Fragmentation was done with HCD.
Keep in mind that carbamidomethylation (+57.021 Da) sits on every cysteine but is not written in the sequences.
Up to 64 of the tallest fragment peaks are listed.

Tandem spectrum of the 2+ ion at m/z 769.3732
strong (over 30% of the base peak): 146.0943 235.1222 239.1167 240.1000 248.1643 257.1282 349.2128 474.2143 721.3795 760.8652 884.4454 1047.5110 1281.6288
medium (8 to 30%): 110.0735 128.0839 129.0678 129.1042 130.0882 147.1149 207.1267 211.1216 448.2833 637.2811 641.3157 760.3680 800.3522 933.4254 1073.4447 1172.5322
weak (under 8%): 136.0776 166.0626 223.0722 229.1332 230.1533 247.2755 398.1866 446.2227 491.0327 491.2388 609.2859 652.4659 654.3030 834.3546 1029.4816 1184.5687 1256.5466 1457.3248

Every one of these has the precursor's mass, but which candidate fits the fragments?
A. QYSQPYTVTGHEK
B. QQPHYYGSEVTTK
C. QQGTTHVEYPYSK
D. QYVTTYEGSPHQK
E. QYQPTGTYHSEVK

The answer is B. Matched b and y ion counts: 1 for A, 13 for B, 4 for C, 1 for D and 1 for E.

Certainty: 99%
Peak assignments:
110.0735 immonium H
129.1042 y1-H2O
130.0882 y1-NH3
136.0776 immonium Y
147.1149 y1
207.1267 int. PH-CO
229.1332 a2
230.1533 y2-H2O
235.1222 int. PH
239.1167 b2-H2O
240.1000 b2-NH3
248.1643 y2
257.1282 b2
349.2128 y3
398.1866 int. PHY
448.2833 y4
474.2143 b4-NH3
491.2388 b4
637.2811 b5-NH3
641.3157 y11^2
654.3030 b5
721.3795 y7
760.3680 p-H2O^2
760.8652 p-NH3^2
800.3522 b6-NH3
884.4454 y8
1047.5110 y9
1073.4447 b9-NH3
1172.5322 b10-NH3
1184.5687 y10
1281.6288 y11